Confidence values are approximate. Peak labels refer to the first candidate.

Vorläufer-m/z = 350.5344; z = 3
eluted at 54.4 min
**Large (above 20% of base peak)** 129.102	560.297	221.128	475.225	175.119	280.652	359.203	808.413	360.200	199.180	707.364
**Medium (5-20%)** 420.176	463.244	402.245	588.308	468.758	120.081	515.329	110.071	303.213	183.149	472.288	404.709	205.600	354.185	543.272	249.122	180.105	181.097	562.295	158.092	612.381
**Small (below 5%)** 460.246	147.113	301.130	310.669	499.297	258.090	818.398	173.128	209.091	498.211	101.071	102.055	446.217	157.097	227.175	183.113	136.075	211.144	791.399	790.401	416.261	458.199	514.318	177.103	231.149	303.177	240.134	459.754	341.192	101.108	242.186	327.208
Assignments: 101.108 -> K immonium; 120.081 -> F immonium; 158.092 -> y1-17; 175.119 -> y1; 242.186 -> b2; 280.652 -> y4(2+); 303.213 -> y2; 354.185 -> y5(2+); 404.709 -> y6(2+); 446.217 -> y3-17; 459.754 -> y7-18(2+); 460.246 -> y7-17(2+); 463.244 -> y3; 468.758 -> y7(2+); 472.288 -> b4-18; 543.272 -> y4-17; 560.297 -> y4; 707.364 -> y5; 790.401 -> y6-18; 791.399 -> y6-18 M+1; 808.413 -> y6
Leading candidate: LKTFPC[+57.0215]KR, 99%
Formula: C47H80N14O11S
Error: -3.6 ppm
Cleavages seen: 7 of 7
Observed mass: 1048.581 Da

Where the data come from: Source species: Homo sapiens. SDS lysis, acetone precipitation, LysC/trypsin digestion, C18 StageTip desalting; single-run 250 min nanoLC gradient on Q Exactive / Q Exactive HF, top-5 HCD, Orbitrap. Recorded for this sample: material: cell line; strain: PEO1. Digestion of the proteins employed trypsin. The experiment used HCD for fragmentation.